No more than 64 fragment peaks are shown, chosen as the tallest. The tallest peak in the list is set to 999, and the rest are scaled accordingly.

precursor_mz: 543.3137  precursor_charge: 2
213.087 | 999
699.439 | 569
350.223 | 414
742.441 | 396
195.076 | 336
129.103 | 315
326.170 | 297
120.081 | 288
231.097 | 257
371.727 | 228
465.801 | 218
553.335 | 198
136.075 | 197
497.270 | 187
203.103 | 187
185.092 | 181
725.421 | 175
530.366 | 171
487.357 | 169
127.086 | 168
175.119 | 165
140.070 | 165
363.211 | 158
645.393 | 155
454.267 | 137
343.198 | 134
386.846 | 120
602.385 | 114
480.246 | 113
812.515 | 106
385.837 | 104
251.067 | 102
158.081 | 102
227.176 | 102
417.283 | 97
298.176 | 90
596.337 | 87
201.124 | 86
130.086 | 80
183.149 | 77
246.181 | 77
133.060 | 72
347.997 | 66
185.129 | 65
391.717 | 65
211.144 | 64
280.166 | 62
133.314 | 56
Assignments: [(213.087, "b2-H2O"), (742.441, "y6"), (129.103, "y1-H2O"), (326.170, "b3-H2O"), (231.097, "b2"), (371.727, "y6(2+)"), (497.270, "int. PDLK(carb)"), (203.103, "a2"), (725.421, "y6-NH3"), (530.366, "y4"), (363.211, "y6-NH3(2+)"), (645.393, "y5"), (417.283, "y3"), (596.337, "int. PDLK(carb)V"), (130.086, "y1-NH3"), (246.181, "y2")]
Possible identities: {"ETLPDLK(carb)VK": "highly likely"}
Chemical formula: C48H84N12O16 | Calculated mass: 1084.6128 Da | Bond coverage: 6 of 8 | Species: Salpingoeca rosetta | Precursor neutral mass: 1084.613 Da

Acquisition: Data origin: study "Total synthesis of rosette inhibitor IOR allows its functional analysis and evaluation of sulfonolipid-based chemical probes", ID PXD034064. Proteins were proteolysed with trypsin.